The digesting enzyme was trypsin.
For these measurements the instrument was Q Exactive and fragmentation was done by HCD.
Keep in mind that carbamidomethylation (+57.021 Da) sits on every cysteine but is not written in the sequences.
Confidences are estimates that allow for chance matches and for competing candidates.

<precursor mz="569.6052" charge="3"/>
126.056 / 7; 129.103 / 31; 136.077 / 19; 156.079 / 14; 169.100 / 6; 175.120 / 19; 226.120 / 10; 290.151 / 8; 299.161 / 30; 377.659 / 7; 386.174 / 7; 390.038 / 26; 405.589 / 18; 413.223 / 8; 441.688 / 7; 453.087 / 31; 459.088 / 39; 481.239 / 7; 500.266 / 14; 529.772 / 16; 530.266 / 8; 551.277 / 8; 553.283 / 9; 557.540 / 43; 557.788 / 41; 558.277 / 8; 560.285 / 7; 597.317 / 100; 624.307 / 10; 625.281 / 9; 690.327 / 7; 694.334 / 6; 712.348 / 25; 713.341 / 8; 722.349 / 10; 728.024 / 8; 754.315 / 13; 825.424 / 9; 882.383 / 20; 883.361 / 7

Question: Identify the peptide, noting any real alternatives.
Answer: M[Oxidation]KEYGEQIDPSTHR (prob. 99%)

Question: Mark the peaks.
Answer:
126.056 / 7 unknown; 129.103 / 31 unknown; 136.077 / 19 immonium Y; 156.079 / 14 unknown; 169.100 / 6 unknown; 175.120 / 19 y1; 226.120 / 10 unknown; 290.151 / 8 y5-H2O²⁺; 299.161 / 30 y5²⁺; 377.659 / 7 b6²⁺; 386.174 / 7 unknown; 390.038 / 26 unknown; 405.589 / 18 unknown; 413.223 / 8 y3; 441.688 / 7 b7²⁺; 453.087 / 31 unknown; 459.088 / 39 unknown; 481.239 / 7 unknown; 500.266 / 14 y4; 529.772 / 16 unknown; 530.266 / 8 unknown; 551.277 / 8 unknown; 553.283 / 9 unknown; 557.540 / 43 unknown; 557.788 / 41 unknown; 558.277 / 8 unknown; 560.285 / 7 unknown; 597.317 / 100 y5; 624.307 / 10 unknown; 625.281 / 9 b5; 690.327 / 7 unknown; 694.334 / 6 y6-H2O; 712.348 / 25 y6; 713.341 / 8 unknown; 722.349 / 10 unknown; 728.024 / 8 unknown; 754.315 / 13 b6; 825.424 / 9 y7; 882.383 / 20 b7; 883.361 / 7 unknown

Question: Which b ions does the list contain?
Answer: b5, b6 and b7.

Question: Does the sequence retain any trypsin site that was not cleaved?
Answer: Cleavage did not occur after K2; the total is 1.

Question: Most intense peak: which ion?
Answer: Identity of m/z 597.317: y5 - the last 5 residues (PSTHR), charge 1+.